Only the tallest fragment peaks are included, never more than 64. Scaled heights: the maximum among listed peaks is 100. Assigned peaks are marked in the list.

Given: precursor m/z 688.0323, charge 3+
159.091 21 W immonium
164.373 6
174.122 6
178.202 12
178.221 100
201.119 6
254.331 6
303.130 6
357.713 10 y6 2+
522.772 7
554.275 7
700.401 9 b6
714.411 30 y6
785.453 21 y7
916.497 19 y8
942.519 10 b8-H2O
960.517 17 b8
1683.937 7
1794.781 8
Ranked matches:
1) K[GG]SLVGTPYWMAPELISR 90%
PTMs: a diglycine remnant of ubiquitin on K1
Molecular formula: C94H148N24O26S
Calculated monoisotopic mass: 2061.0717 Da
Cleavages seen: 5 of 16
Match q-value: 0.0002
Source protein: Serine/threonine-protein kinase PAK 4 (PAK4, O96013)
Residues: 473-489
Neutral mass: 2061.075 Da

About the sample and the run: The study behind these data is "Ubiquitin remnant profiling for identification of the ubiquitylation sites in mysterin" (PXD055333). Sampled organism(s): Homo sapiens. Experimental condition: strain: HEK293T; material: cells; genotype: mysterin ATPase mutant (K2426A/K2775A) overexpression; extract: K-ε-GG ubiquitin remnant peptide enrichment. Enzymatic digestion was performed using trypsin. Instrument: Orbitrap Fusion Lumos (fragmentation by HCD).